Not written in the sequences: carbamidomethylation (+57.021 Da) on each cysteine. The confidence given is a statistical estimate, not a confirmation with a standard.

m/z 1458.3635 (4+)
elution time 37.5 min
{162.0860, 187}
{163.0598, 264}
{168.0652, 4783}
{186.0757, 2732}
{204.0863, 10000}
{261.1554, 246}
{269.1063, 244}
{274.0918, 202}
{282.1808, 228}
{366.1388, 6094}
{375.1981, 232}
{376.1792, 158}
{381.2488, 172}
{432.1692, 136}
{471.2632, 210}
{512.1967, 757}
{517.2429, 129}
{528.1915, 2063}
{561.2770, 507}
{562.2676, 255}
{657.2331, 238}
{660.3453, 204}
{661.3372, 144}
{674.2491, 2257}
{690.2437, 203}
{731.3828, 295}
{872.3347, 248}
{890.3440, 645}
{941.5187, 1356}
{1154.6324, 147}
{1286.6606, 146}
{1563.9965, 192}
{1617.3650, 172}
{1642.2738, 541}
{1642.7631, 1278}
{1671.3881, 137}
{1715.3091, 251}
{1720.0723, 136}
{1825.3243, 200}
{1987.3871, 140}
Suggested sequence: unidentified
Neutral mass: 5829.425 Da

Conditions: Cleavage enzyme: trypsin. MS/MS fragmentation: HCD.